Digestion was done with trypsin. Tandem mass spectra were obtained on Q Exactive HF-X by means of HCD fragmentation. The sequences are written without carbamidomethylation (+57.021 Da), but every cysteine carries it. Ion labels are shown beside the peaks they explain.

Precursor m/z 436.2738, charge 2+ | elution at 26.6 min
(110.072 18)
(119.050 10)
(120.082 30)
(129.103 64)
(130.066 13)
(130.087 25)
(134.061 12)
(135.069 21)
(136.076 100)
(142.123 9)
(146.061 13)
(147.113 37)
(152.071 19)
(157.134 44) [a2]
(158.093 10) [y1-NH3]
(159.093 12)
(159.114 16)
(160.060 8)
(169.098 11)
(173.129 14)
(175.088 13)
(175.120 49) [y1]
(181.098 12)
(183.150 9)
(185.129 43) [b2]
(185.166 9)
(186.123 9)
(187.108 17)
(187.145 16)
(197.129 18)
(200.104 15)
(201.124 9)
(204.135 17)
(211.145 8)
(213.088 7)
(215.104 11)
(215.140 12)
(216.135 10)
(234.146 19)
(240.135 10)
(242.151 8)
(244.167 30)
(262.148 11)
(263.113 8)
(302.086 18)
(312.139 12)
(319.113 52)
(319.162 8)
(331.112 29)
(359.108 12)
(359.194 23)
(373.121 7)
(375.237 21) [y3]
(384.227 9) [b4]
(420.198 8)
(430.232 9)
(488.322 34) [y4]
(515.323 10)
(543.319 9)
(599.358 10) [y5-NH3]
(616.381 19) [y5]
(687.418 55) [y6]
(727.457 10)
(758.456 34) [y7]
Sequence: LAAQILSR
Estimated probability: 99%
Could also be: none close
Modified residues: none
Formula: C38H70N12O11
Calculated mass: 870.5287 Da
Precursor error: +5.0 ppm
Residues the ladder does not order: L6-S7